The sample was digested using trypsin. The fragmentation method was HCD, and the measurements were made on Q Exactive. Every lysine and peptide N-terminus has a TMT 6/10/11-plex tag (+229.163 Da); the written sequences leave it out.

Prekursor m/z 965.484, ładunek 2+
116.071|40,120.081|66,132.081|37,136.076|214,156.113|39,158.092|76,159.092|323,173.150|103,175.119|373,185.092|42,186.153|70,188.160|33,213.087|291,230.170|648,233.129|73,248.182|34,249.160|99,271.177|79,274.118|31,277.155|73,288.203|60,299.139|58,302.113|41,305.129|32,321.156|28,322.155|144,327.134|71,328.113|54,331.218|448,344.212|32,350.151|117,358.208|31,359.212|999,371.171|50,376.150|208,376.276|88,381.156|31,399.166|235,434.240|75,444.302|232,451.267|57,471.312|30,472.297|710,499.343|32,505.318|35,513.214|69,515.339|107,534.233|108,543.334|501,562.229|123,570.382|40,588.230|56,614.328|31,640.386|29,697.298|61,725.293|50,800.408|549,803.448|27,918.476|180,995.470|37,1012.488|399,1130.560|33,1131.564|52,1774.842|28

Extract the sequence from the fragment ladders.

With a charge of 2+, the precursor at m/z 965.484 amounts to 1928.953 Da as a neutral molecule.

y series, C-terminal end first, starting from the mass of water plus a proton (19.018):
y1 175.119: +156.101 = R
y2 288.203: +113.084 = L/I
y3 451.267: +163.064 = Y
y4 614.328: +163.061 = Y
y5 800.408: +186.080 = W
y7 1012.488: +212.080 = tentatively D + P, order unknown
From: last y ion; to: whole peptide (MH+); difference: 917.47 = residues left unassigned

From the N-terminus, the b series, with one proton (1.007) as its origin:
b1 359.212: +358.205 = E with the terminal +229.16
b2 472.297: +113.085 = L/I
b3 543.334: +71.037 = A
b4 640.386: +97.052 = P
b5 803.448: +163.062 = Y
b6 918.476: +115.028 = D
b8 1130.560: +212.084 = tentatively D + P, order unknown

Result: ELAPYD[gap 212.084]WYYLR, incomplete where a mass is shown. Any L could be I.

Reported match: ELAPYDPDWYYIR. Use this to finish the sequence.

The gap of 212.084 is PD, calculated 212.080.
The peptide's calculated mass is 1928.951 Da.

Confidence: 99%
Matched peaks: 359.212 b1, 472.297 b2, 230.170 tag ion, 800.408 y5, 543.334 b3, 331.218 a1, 1012.488 y7, 175.119 y1, 159.092 imm(W), 213.087 internal DP, 399.166 internal PDW, 444.302 a2, 136.076 imm(Y), 376.150 internal PYD, 918.476 b6, 322.155 internal WY-CO, 562.229 internal PDWY, 350.151 internal WY, 515.339 a3, 249.160 internal YI-CO, 271.177 y2-NH3, 158.092 y1-NH3, 434.240 y3-NH3, 277.155 internal YI, 327.134 internal YY, 513.214 internal WYY, 288.203 y2, 299.139 internal YY-CO, 451.267 y3, 588.230 internal PYDPD, 328.113 internal DPD, 725.293 internal PDWYY, 185.092 internal DP-CO, 302.113 internal DW, 995.470 y7-NH3, 1130.560 b8, 614.328 y4, 274.118 internal DW-CO, 640.386 b4, 803.448 b5